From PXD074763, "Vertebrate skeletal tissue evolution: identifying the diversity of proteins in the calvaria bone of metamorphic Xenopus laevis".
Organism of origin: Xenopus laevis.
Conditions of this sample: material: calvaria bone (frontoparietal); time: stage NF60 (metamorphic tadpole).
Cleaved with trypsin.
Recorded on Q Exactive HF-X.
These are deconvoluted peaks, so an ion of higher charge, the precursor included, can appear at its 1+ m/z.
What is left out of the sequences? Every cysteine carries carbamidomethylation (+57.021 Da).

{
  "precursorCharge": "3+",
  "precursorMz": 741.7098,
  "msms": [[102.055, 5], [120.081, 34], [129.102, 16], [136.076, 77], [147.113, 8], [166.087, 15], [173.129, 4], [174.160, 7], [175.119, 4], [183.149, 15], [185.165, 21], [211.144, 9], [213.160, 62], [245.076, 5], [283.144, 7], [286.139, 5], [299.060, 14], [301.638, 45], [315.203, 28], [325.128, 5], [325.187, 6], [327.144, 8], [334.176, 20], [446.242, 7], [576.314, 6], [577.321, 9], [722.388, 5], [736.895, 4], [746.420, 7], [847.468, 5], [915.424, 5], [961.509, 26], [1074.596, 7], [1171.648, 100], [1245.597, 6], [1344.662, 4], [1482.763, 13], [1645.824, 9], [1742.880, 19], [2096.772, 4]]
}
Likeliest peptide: LGYFPSTIVQEEHYLMPAK
Probability correct: 99%
Elemental formula: C104H155N23O29S | Precursor error: -0.3 ppm | Matched intensity: 37% | Measured neutral mass: 2222.108 Da | Order not fixed by the main ion series: L1-Y3, S6-I8, Q10-H13, Y14-L15, P17-A18
Ions assigned: 102.055 [Imm-E], 120.081 [Imm-F], 129.102 [y1-H2O+], 136.076 [Imm-Y], 147.113 [y1+], 286.139 [internal PST], 315.203 [y3+], 334.176 [b3+], 446.242 [y4+], 722.388 [y6+], 1245.597 [y10+], 1344.662 [y11+], 1645.824 [y14+], 1742.880 [y15+]